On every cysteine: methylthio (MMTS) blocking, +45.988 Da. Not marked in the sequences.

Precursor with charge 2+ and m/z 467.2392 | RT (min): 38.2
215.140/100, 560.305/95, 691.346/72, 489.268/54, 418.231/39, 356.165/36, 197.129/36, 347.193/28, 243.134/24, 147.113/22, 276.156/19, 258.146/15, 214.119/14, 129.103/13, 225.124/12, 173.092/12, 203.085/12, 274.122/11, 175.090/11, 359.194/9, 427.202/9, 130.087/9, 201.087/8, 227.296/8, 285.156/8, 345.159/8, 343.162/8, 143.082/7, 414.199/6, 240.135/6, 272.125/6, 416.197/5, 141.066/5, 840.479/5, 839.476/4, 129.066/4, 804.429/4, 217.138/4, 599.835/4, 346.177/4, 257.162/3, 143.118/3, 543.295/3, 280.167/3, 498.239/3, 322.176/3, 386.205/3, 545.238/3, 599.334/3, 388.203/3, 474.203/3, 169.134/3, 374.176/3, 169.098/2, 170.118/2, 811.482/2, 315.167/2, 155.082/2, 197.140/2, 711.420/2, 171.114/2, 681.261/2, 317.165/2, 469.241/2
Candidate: ELMAAAAEK
Reliability: 99%
Molecular formula: C39H68N10O14S
Calculated monoisotopic mass: 932.4637 Da
Mass error: +0.1 ppm
Bond coverage: 8 of 8
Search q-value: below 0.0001
Measured neutral mass: 932.464 Da
Annotation: [(215.140, "a2+"), (560.305, "y6+"), (691.346, "y7+"), (489.268, "y5+"), (418.231, "y4+"), (356.165, "b3-H2O+"), (347.193, "y3+"), (243.134, "b2+"), (147.113, "y1+"), (276.156, "y2+"), (258.146, "y2-H2O+"), (214.119, "internal-AAA"), (129.103, "y1-H2O+"), (225.124, "b2-H2O+"), (173.092, "internal-AE-CO"), (203.085, "internal-MA"), (274.122, "internal-MAA"), (175.090, "internal-MA-CO"), (427.202, "b4-H2O+"), (130.087, "y1-NH3+"), (201.087, "internal-AE"), (285.156, "internal-AAAA"), (345.159, "internal-MAAA"), (343.162, "internal-AAAE"), (143.082, "internal-AA"), (272.125, "internal-AAE"), (804.429, "y8+"), (346.177, "y7++"), (498.239, "b5-H2O+"), (374.176, "b3+")]

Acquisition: Material from Arabidopsis thaliana was analysed. Conditions of this sample: strain: Col-0; material: seedlings, 7-day-old; extract: streptavidin pull-down of biotinylated proteins, on-bead trypsin digest. The proteins were cleaved with trypsin. The measurements used Orbitrap Exploris 480 as the mass spectrometer and HCD for fragmentation.